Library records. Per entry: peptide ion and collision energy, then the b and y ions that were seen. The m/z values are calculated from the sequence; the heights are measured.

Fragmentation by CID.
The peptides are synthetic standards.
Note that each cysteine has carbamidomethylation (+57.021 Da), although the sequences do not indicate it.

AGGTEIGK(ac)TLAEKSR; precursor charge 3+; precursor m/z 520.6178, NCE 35
186.087 2 <b3>
260.148 1 <y4 2+>
262.151 3 <y2>
287.135 7 <b4>
295.666 6 <y5 2+>
352.208 3 <y6 2+>
378.698 1 <b8 2+>
390.246 7 <y3>
402.732 7 <y7 2+>
416.178 12 <b5>
429.222 2 <b9 2+>
485.764 4 <b10 2+>
487.785 14 <y8 2+>
516.296 11 <y9 2+>
529.262 5 <b6>
572.838 100 <y10 2+>
586.283 3 <b7>
590.326 9 <y5>
637.359 78 <y11 2+>
687.883 24 <y12 2+>
703.410 9 <y6>
716.394 56 <y13 2+>
744.904 46 <y14 2+>
756.389 3 <b8>
804.457 8 <y7>
857.436 1 <b9>

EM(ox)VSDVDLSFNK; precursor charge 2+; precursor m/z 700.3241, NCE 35
261.156 17 <y2>
277.085 4 <b2>
362.187 6 <y6 2+>
376.154 3 <b3>
408.224 19 <y3>
411.721 11 <y7 2+>
463.186 29 <b4>
469.235 10 <y8 2+>
495.256 69 <y4>
562.285 30 <y10 2+>
578.213 36 <b5>
608.340 35 <y5>
635.803 20 <y11 2+>
677.281 40 <b6>
723.367 71 <y6>
792.308 15 <b7>
822.436 38 <y7>
905.392 32 <b8>
937.463 100 <y8>
992.424 13 <b9>
1024.495 3 <y9>
1123.563 4 <y10>
1139.493 21 <b10>
1253.535 29 <b11>
1270.598 5 <y11>

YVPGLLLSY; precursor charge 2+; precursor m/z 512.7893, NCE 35
182.081 14 <y1>
263.139 9 <b2>
269.113 31 <y2>
382.197 58 <y3>
417.213 1 <b4>
495.281 100 <y4>
530.297 82 <b5>
643.381 77 <b6>
665.387 1 <y6>
756.465 39 <b7>
762.440 21 <y7>
843.497 23 <b8>

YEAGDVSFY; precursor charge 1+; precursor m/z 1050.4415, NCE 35
329.150 2 <y2>
364.150 8 <b3>
416.182 4 <y3>
421.172 1 <b4>
515.250 3 <y4>
536.199 21 <b5>
635.267 59 <b6>
687.298 4 <y6>
722.299 36 <b7>
758.336 31 <y7>
869.368 100 <b8>
887.378 4 <y8>

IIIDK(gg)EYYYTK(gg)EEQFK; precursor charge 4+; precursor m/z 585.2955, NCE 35
227.175 4 <b2>
461.735 2 <y6 2+>
504.905 2 <y10 3+>
512.259 2 <y7 2+>
551.282 1 <y4>
576.800 1 <b8 2+>
593.791 3 <y8 2+>
628.632 1 <y12 3+>
666.974 5 <y13 3+>
675.322 4 <y9 2+>
680.325 2 <y5>
704.669 100 <y14 3+>
742.364 7 <y15 3+>
756.854 7 <y10 2+>
821.375 1 <y11 2+>
942.444 1 <y12 2+>
999.958 1 <y13 2+>

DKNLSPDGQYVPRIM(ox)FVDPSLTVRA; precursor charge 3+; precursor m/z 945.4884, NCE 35
358.172 2 <b3>
471.256 4 <b4>
558.288 6 <b5>
559.356 2 <y5>
655.341 1 <b6>
743.441 100 <y7>
770.368 8 <b7>
792.412 2 <b14 2+>
809.443 12 <y14 2+>
827.389 2 <b8>
858.468 6 <y8>
957.536 2 <y9>
988.999 2 <b17 2+>
1004.538 1 <y17 2+>
1033.049 39 <y18 2+>
1046.512 52 <b18 2+>
1090.562 5 <y19 2+>
1095.038 1 <b19 2+>
1104.605 2 <y10>
1118.511 2 <b10>
1139.089 93 <y20 2+>
1182.604 50 <y21 2+>
1217.580 6 <b11>
1239.146 15 <y22 2+>
1296.168 17 <y23 2+>
1470.734 5 <b13>

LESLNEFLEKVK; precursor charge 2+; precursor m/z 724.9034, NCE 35
243.134 16 <b2>
246.181 5 <y2>
330.166 7 <b3>
374.276 14 <y3>
382.239 3 <y6 2+>
443.250 5 <b4>
446.761 8 <y7 2+>
503.319 23 <y4>
503.782 11 <y8 2+>
557.293 9 <b5>
560.324 20 <y9 2+>
602.316 14 <b10 2+>
603.840 100 <y10 2+>
616.403 26 <y5>
651.851 12 <b11 2+>
668.361 72 <y11 2+>
686.336 18 <b6>
763.471 28 <y6>
833.404 17 <b7>
892.514 22 <y7>
946.488 6 <b8>
1006.557 43 <y8>
1075.531 8 <b9>
1119.641 9 <y9>
1203.626 8 <b10>
1206.673 30 <y10>
1302.694 26 <b11>

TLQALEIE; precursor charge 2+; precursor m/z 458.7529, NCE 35
148.060 40 <y1>
215.139 1 <b2>
261.145 35 <y2>
390.187 1 <y3>
414.235 11 <b4>
503.271 7 <y4>
527.319 3 <b5>
656.361 45 <b6>
769.445 100 <b7>

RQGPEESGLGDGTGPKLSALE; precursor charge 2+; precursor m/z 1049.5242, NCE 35
568.284 8 <b5>
697.326 13 <b6>
757.445 6 <y7>
765.886 4 <y16 2+>
784.358 10 <b7>
814.467 7 <y8>
840.421 13 <b17 2+>
841.380 14 <b8>
883.937 6 <b18 2+>
915.515 2 <y9>
919.456 6 <b19 2+>
954.464 24 <b9>
972.536 51 <y10>
975.998 19 <b20 2+>
1011.485 7 <b10>
1087.563 2 <y11>
1126.512 100 <b11>
1144.584 6 <y12>
1183.534 8 <b12>
1257.668 2 <y13>
1284.582 17 <b13>
1314.690 3 <y14>
1341.603 22 <b14>
1401.722 7 <y15>
1438.656 2 <b15>
1530.765 3 <y16>
1566.751 4 <b16>
1813.881 3 <y19>

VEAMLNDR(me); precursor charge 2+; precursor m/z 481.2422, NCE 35
189.135 1 <y1>
229.118 40 <b2>
300.155 15 <b3>
304.162 2 <y2>
331.668 1 <y5 2+>
367.187 4 <y6 2+>
418.204 21 <y3>
431.196 14 <b4>
531.289 32 <y4>
544.280 10 <b5>
662.329 23 <y5>
733.366 100 <y6>
773.350 1 <b7>
862.409 3 <y7>

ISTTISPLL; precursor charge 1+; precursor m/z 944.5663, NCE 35
342.239 32 <y3>
403.219 8 <b4>
429.271 100 <y4>
516.303 19 <b5>
542.355 9 <y5>
603.335 41 <b6>
643.403 8 <y6>
700.388 20 <b7>
744.450 17 <y7>
813.472 73 <b8>
831.482 12 <y8>

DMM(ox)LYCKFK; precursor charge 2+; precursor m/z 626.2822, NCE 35
247.075 6 <b2>
294.181 14 <y2>
394.110 26 <b3>
422.276 7 <y3>
429.731 1 <y6 2+>
479.695 3 <b7 2+>
503.248 50 <y7 2+>
507.194 9 <b4>
568.769 100 <y8 2+>
582.307 31 <y4>
670.258 9 <b5>
745.370 56 <y5>
830.288 7 <b6>
858.454 49 <y6>
958.383 3 <b7>
1005.490 14 <y7>
1105.452 19 <b8>

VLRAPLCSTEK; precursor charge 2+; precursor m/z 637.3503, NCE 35
213.160 3 <b2>
276.155 16 <y2>
312.637 1 <y5 2+>
325.721 2 <b6 2+>
369.261 40 <b3>
377.203 15 <y3>
405.736 8 <b7 2+>
417.705 3 <y7 2+>
440.298 22 <b4>
449.252 2 <b8 2+>
464.235 24 <y4>
499.776 10 <b9 2+>
531.274 12 <y9 2+>
537.351 6 <b5>
564.298 8 <b10 2+>
587.816 18 <y10 2+>
624.266 19 <y5>
650.435 37 <b6>
737.350 3 <y6>
810.465 43 <b7>
834.403 40 <y7>
897.497 30 <b8>
905.440 47 <y8>
998.545 39 <b9>
1061.541 9 <y9>
1127.588 100 <b10>

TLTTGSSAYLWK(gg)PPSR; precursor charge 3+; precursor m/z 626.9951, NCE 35
215.139 4 <b2>
228.632 2 <y4 2+>
349.701 2 <y5 2+>
442.741 4 <y6 2+>
456.257 20 <y4>
499.283 2 <y7 2+>
616.333 2 <y9 2+>
698.394 4 <y5>
703.365 9 <y11 2+>
712.364 3 <b12 2+>
731.875 5 <y12 2+>
782.399 7 <y13 2+>
832.923 100 <y14 2+>
882.420 1 <b9>
884.474 3 <y6>